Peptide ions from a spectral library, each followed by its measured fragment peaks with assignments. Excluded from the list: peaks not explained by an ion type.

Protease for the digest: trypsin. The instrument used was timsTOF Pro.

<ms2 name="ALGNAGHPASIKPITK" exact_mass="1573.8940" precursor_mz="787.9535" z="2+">
<mzs>427.228 440.286 458.296 497.306 586.390 593.313 604.283 621.308 718.360 752.433 857.544 876.433 954.596 971.500 989.514 1091.655 1117.607 1148.678 1214.661 1219.710 1299.752 1327.745 1333.757 1390.777 1400.798 1410.783 1428.794 1503.862 1574.899</mzs>
<intensities>1 1 10 2 3 8 2 14 1 1 1 2 16 2 3 3 6 3 2 2 2 4 2 7 1 1 3 2 100</intensities>
<ion>"b5" "y4-H2O" "y4" "internal-PASIK" "y5" "a7" "b7-NH3" "b7" "b8" "y15++" "y8" "b10" "y9" "b11-H2O" "b11" "y10" "b12" "y11" "b13" "y12" "a14" "b14" "y13" "y14" "a15" "b15-H2O" "b15" "y15" "precursor"</ion>
</ms2>
How sure: very strong

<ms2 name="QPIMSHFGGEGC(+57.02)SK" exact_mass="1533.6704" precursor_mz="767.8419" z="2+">
<mzs>394.176 451.194 533.225 540.251 677.313 686.285 694.286 758.830 824.381 841.354 881.392 978.407 1065.432 1066.479 1309.564 1406.629</mzs>
<intensities>6 5 3 3 3 3 22 100 13 10 2 9 2 6 8 20</intensities>
<ion>"y3" "y4" "y10++" "b5-NH3" "b6-NH3" "b13-NH3++" "y7" "precursor-H2O++" "b7-NH3" "y8" "b8-NH3" "y9" "y10" "b10-H2O" "y12" "y13"</ion>
</ms2>
How sure: very strong

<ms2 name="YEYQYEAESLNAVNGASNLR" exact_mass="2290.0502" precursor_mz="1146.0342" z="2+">
<mzs>293.109 456.175 489.276 584.232 617.334 731.373 747.296 830.449 848.346 876.336 901.481 947.381 1015.523 1076.415 1128.612 1215.640 1258.529 1259.516 1344.688 1390.560 1415.730 1981.926 1998.942 2291.052</mzs>
<intensities>1 4 1 7 5 13 6 9 2 4 5 4 10 7 1 3 1 1 2 1 2 2 4 100</intensities>
<ion>"b2" "b3" "y4" "b4" "y6" "y7" "b5" "y8" "a6" "b6" "y9" "b7" "y10" "b8" "y11" "y12" "b10-H2O" "b10-NH3" "y13" "b11" "y14" "y18-NH3" "y18" "precursor"</ion>
</ms2>
How sure: very strong